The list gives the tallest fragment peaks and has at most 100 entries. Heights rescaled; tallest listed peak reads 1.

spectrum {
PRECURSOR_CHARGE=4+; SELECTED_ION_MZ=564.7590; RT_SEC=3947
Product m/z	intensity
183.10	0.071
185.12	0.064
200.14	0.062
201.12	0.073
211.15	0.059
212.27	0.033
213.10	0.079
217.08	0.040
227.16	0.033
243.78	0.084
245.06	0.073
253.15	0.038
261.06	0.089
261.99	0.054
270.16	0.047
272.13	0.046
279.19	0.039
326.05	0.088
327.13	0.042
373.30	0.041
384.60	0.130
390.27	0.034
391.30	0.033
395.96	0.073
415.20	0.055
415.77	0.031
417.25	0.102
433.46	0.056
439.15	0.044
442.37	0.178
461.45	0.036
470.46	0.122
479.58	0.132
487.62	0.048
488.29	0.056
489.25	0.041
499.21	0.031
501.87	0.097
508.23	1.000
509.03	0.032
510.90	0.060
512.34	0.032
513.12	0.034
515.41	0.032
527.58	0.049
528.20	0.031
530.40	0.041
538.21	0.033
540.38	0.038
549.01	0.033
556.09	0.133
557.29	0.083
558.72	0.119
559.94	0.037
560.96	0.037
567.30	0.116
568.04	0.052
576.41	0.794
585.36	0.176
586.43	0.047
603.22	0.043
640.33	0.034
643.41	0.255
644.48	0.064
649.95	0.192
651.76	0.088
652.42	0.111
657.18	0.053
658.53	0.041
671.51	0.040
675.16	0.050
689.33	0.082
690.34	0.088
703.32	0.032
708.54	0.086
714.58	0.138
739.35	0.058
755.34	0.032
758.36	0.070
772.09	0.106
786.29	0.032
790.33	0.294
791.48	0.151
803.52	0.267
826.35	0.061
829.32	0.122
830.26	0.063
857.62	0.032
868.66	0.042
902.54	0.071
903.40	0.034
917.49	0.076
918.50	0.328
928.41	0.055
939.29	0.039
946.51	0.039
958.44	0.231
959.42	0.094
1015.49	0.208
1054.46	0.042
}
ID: LRFPAEDEFPDLSSHNNHM
Assignment confidence: secure, 99%
Chemical formula: C98H142N28O32S
Matched intensity: 28%
Cleavages seen: 11 of 18
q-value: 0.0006
Organism: Mus musculus
Measured neutral mass: 2255.007 Da
Ion assignments: 652.42 y5, 739.35 y6, 826.35 y7, 1054.46 y9, 576.41 y10²⁺, 384.60 y10³⁺, 649.95 y11²⁺, 772.09 y13²⁺, 270.16 b2, 417.25 b3, 585.36 b5, 829.32 b7, 958.44 b8, 567.30 b5-H2O or y10-H2O²⁺, 714.58 y12²⁺ or b6, 586.43 b5+i, 830.26 b7+i, 959.42 b8+i

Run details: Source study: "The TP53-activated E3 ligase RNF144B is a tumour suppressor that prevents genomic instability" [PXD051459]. organism=Mus musculus. Sample details: material: oncogene-expressing (E1A, HRas G12V) mouse embryonic fibroblasts; genotype: Rnf144b knockdown (shRNA); medium: DMEM with 10% FBS. enzyme=trypsin. Fragmentation: HCD; instrument: Orbitrap Eclipse. MS2 resolution: low (0.5 m/z tolerance).